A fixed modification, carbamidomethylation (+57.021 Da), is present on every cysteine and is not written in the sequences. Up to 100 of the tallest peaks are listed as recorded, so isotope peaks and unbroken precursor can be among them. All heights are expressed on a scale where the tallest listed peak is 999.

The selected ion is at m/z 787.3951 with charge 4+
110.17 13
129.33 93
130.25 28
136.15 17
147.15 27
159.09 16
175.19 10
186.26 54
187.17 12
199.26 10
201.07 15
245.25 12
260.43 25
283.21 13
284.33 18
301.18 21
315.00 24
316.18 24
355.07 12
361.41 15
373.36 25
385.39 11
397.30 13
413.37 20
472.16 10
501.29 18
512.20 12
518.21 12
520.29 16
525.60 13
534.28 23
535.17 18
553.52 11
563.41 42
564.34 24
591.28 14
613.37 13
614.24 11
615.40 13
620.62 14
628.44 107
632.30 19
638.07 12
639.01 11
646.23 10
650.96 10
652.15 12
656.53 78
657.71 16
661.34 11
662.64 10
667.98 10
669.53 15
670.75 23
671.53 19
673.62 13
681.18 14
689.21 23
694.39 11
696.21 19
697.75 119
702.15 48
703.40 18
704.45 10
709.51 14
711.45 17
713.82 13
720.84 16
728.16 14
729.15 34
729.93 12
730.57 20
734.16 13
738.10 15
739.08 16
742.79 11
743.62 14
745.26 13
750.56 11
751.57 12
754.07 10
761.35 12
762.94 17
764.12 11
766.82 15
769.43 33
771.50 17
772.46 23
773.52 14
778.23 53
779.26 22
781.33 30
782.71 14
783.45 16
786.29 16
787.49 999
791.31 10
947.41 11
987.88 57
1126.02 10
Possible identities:
#1 GKDEAMAIGGHWSPSLDGPN[Deamidated]PEKDPSVLIK, probability 75%
#2 GKDEAMAIGGHWSPSLDGPNPEKDPSVLIK isolated at M+1, probability 20%
A deamidated peptide is hard to tell from a heavier isotope of the unmodified one.
From protein: Cell division cycle and apoptosis regulator protein 1 (Ccar1, Q8CH18) | Position in protein: 490-519
Annotation for the leading candidate:
m/z 110.17: immonium H
m/z 147.15: y1
m/z 159.09: immonium W
m/z 186.26: b2
m/z 283.21: b3-H2O
m/z 301.18: b3
m/z 373.36: y3
m/z 501.29: b5
m/z 534.28: b11^2
m/z 563.41: y10^2
m/z 632.30: b6
m/z 656.53: y6
m/z 657.71: y6 13C
m/z 703.40: b7
m/z 704.45: b7 13C
m/z 762.94: b15^2
m/z 771.50: y7
m/z 987.88: y28^3

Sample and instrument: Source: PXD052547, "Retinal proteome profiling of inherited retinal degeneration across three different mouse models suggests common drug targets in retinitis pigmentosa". Sampled organism(s): Mus musculus. Sample conditions: material: retina; genotype: RhoP23H/WT heterozygous; health: retinitis pigmentosa model (autosomal dominant). Proteins were digested with trypsin. The measurements used Orbitrap Fusion Lumos as the mass spectrometer and HCD for fragmentation. Fragment m/z values are accurate only to about 0.5.